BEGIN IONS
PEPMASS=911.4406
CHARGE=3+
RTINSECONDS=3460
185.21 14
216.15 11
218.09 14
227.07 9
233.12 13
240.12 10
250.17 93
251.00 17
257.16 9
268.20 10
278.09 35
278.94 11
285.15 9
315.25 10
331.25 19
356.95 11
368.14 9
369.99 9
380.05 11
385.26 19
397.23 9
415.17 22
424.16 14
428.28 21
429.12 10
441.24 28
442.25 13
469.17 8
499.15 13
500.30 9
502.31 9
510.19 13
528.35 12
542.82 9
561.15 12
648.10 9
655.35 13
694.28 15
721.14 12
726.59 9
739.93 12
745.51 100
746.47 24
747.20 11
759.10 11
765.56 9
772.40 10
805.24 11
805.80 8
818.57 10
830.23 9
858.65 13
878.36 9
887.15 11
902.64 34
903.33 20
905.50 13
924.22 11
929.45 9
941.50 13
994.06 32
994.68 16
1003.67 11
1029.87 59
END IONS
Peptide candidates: {"NYYSFASQQQKPEDSTIPSTELAK": 0.99}
Mods: none
Monoisotopic mass: 2731.2977 Da
Precursor mass error: +0.8 ppm
Cleavages seen: 9 of 23
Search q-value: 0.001
Taxon: Mus musculus
Cleavage: one end was not made by the enzyme
Order not fixed by the main ion series: N1-Y2, S7-T16, P18-E21, A23-K24
Ions assigned: y7 745.51, a2 250.17, y19 2+ 1029.87, b2 278.09, y18 2+ 994.06, b3 441.24, y3 331.25, y2 218.09, b3-NH3 424.16, b4-H2O 510.19, y8 858.65, b4 528.35

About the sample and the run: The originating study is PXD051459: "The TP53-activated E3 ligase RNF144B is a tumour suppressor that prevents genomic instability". Source organism: Mus musculus. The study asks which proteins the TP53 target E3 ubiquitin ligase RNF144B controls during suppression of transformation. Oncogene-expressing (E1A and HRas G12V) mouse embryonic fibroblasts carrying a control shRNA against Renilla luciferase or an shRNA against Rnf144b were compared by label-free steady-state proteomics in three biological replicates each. Sample details: material: oncogene-expressing (E1A, HRas G12V) mouse embryonic fibroblasts; genotype: Rnf144b knockdown (shRNA); medium: DMEM with 10% FBS. The protease here was trypsin. Instrument: Orbitrap Eclipse, HCD. Fragment m/z values are accurate only to about 0.5.